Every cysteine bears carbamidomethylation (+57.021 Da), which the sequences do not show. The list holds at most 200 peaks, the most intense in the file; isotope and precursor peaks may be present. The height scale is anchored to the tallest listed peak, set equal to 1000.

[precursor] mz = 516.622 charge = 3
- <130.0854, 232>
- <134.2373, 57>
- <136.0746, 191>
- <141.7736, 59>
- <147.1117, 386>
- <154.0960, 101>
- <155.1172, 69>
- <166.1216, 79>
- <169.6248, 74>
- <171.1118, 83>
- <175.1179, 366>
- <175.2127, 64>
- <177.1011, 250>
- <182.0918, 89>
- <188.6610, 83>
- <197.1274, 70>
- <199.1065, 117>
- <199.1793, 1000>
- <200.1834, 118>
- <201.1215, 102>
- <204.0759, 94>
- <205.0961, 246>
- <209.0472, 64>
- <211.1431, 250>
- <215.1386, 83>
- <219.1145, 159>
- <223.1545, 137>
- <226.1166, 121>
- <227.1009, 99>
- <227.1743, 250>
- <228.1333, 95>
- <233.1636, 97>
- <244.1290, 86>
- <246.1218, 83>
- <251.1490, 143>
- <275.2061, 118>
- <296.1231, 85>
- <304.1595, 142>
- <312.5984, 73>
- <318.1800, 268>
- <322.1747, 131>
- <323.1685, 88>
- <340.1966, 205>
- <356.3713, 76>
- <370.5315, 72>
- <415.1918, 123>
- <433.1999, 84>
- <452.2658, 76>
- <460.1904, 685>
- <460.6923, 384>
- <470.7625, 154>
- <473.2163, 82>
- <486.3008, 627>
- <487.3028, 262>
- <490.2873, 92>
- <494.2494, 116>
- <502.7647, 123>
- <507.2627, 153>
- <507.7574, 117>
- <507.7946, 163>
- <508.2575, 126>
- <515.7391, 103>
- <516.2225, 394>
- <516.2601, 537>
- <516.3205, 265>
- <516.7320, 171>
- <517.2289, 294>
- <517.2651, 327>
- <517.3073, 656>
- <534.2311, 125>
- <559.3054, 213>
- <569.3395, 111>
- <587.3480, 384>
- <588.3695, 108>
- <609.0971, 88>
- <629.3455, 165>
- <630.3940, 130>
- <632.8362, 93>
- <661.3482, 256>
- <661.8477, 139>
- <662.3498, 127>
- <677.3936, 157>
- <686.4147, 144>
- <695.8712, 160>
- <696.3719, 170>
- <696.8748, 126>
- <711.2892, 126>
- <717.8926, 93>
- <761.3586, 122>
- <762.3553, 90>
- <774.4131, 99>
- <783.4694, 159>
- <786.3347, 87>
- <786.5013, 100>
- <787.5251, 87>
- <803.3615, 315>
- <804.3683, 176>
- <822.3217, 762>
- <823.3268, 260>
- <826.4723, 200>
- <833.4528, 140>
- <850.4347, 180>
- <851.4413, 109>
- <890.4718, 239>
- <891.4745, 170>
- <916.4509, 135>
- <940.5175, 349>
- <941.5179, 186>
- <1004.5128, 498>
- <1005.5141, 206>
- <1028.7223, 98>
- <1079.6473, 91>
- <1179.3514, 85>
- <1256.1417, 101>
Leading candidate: ILGFINGM[+15.9949]VTPNKK
Posterior probability: 99%
Next best: none close
Mods: oxidation on M8
Molecular formula: C70H118N18O19S
Monoisotopic mass: 1546.8541 Da
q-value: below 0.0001
Measured neutral mass: 1546.844 Da
Peaks accounted for: a2 (199.1793) | y4 (486.3008) | y9 (1004.5128) | y1 (147.1117) | y5 (587.3480) | y9-CH4SO (940.5175) | LGF internal (318.1800) | y4 M+1 (487.3028) | y12^2 (661.3482) | b2 (227.1743) | y8 (890.4718) | y1-NH3 (130.0854) | y10^2 (559.3054) | y9 M+1 (1005.5141) | PNK internal (340.1966) | y8-CH4SO (826.4723) | y9-CH4SO M+1 (941.5179) | y8 M+1 (891.4745) | y12-CH4SO^2 (629.3455) | y9-CH4SO^2 (470.7625) | y6 (686.4147) | y7 (833.4528) | y12^2 M+1 (661.8477) | y12^2 M+2 (662.3498) | y9^2 (502.7647) | y2 (275.2061) | a2 M+1 (200.1834) | y9-NH3^2 (494.2494) | y5-H2O (569.3395) | y11^2 (632.8362) | y13^2 (717.8926)

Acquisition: Organism(s): Flavobacterium johnsoniae UW101. Conditions of this sample: strain: UW101; material: soluble fraction; extract: SDS-PAGE gel bands, trypsin digest. The proteins were cleaved with trypsin. Instrument for these spectra: Orbitrap Fusion Lumos.